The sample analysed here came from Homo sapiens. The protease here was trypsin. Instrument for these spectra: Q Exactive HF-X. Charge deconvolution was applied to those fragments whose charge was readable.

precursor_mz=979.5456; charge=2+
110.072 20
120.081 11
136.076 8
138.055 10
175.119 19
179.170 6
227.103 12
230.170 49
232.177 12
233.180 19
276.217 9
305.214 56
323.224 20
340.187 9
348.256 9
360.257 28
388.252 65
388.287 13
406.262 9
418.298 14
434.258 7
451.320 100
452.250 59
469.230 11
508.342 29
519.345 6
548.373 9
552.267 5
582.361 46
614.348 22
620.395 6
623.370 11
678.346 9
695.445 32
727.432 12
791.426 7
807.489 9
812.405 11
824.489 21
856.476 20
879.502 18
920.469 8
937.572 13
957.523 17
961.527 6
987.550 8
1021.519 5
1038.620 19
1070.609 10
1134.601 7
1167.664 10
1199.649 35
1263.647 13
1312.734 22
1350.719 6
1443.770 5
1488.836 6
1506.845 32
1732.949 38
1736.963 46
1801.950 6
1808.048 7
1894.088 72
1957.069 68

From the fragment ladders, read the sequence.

The neutral mass calculated from the precursor m/z 979.5456 and charge 2+ is 1957.077 Da.

y series read C-terminus first; origin at water plus a proton (19.018):
y1 451.320: +432.302 = K(+304.21)
y2 582.361: +131.041 = M
y3 695.445: +113.084 = L/I
y4 824.489: +129.044 = E
y5 937.572: +113.083 = L/I
y6 1038.620: +101.048 = T
y7 1167.664: +129.044 = E
y(n) 1506.845: +339.181 = a gap, not read here
From: last y ion; to: whole peptide (MH+); difference: 451.24 = M(+15.99) with the terminal +304.21

b-ion series, N-terminus onward, starting at 1.007 (a proton):
b1 452.250: +451.243 = M(+15.99) with the terminal +304.21
b3 678.346: +226.096 = a mass that would fit E + P
b4 791.426: +113.080 = L/I
b5 920.469: +129.043 = E
b6 1021.519: +101.050 = T
b7 1134.601: +113.082 = L/I
b8 1263.647: +129.046 = E
Spacing between the final b ion and MH+ minus water: 676.43 = a gap, not read here

Result: [TMTpro]-M[Oxidation]<gap 226.096>LETLELMK[TMTpro], incomplete where a mass is shown. Leu and Ile weigh the same, so both are written L.

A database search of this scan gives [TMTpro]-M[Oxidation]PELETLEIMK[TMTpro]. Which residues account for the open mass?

226.096 = PE (calculated 226.095)
Its calculated mass is 1957.076 Da, and the precursor gives 1957.077.

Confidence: secure
Fragment annotation: y1 (451.320) | y2 (582.361) | y3 (695.445) | y4 (824.489) | y5 (937.572) | y6 (1038.620) | y7 (1167.664) | y10 (1506.845) | b1 (452.250) | b3 (678.346) | b4 (791.426) | b5 (920.469) | b6 (1021.519) | b7 (1134.601) | b8 (1263.647) | y10-H2O (1488.836) | b3-CH4SO (614.348) | b4-CH4SO (727.432) | b5-CH4SO (856.476) | b6-CH4SO (957.523) | b7-CH4SO (1070.609) | b8-CH4SO (1199.649) | b9-CH4SO (1312.734) | b10-CH4SO (1443.770) | int. PEL (340.187) | int. PELE (469.230) | whole tag (305.214)